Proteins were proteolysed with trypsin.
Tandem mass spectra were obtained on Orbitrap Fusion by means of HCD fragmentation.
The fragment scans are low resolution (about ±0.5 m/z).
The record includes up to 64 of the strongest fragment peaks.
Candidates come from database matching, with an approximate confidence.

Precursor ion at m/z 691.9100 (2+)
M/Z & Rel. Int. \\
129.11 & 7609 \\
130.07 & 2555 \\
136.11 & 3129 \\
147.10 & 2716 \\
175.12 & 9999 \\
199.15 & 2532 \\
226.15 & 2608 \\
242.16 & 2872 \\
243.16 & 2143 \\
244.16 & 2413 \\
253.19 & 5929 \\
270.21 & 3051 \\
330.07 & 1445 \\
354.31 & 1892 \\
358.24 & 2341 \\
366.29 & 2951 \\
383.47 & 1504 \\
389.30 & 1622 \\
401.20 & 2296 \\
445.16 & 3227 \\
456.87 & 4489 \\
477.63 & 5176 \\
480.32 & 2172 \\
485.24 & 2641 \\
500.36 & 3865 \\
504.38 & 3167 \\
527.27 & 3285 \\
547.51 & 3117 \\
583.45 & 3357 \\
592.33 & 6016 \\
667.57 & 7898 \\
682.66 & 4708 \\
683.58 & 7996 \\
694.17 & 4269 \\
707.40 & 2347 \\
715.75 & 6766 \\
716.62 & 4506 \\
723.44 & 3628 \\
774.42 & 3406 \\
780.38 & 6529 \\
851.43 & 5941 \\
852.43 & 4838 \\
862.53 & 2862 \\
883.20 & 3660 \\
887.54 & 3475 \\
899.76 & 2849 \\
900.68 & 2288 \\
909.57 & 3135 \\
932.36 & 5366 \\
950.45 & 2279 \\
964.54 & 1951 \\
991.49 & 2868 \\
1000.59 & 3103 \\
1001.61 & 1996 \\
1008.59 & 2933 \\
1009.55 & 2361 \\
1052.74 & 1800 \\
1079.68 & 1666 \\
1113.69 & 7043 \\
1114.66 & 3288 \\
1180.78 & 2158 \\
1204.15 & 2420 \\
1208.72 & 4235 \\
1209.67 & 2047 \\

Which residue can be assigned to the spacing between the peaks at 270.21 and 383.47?
A difference of 113.26 is observed; it matches leucine or isoleucine (L/I), residue mass 113.08.

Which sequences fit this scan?
1. IRILIENGVAER (confidence 99%)

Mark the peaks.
{"y1": 175.12, "a2": 242.16, "b2-17": 253.19, "b2": 270.21, "y3-17": 358.24, "b3-17": 366.29, "b3": 383.47, "precursor-18^2+": 682.66, "y7": 774.42, "y8": 887.54, "b8": 909.57, "y9": 1000.59, "y9 isotope": 1001.61, "b9": 1008.59, "b9 isotope": 1009.55, "b10": 1079.68, "y10": 1113.69, "y10 isotope": 1114.66, "a11": 1180.78, "b11": 1208.72, "b11 isotope": 1209.67}